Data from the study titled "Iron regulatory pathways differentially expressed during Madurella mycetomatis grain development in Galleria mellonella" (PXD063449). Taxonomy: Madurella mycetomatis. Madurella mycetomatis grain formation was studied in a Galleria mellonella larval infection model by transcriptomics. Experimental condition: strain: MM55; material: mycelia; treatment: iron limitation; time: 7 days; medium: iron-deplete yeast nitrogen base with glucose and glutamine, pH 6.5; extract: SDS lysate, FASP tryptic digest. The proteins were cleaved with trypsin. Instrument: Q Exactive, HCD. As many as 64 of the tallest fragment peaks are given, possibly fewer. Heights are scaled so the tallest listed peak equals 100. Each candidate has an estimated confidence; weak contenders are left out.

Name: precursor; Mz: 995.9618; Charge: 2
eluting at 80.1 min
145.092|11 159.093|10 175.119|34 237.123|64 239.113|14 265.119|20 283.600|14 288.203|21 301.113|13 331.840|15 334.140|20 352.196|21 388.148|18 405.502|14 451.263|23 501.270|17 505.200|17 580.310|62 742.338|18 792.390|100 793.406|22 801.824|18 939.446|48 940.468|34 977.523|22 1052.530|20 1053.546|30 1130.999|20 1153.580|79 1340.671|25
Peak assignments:
- y6+, 792.390
- y9+, 1153.580
- a2+, 237.123
- y4+, 580.310
- y7+, 939.446
- y1+, 175.119
- y3+, 451.263
- y2+, 288.203
- y8+, 1052.530
- b3-H2O+, 334.140
- b2+, 265.119
- SADN internal, 388.148
- ADN internal, 301.113
- Imm-W, 159.093
Potential peptides:
* TYSADNWTLFPDEYLR (prob. 0.99)
Mods: none; Calculated mass: 1989.9109 Da; Share of listed intensity explained: 63%; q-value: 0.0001; Organism: Madurella mycetomatis; Neutral mass: 1989.909 Da; Residues whose order the peaks leave open: T1-Y2, S3-W7, P11-D12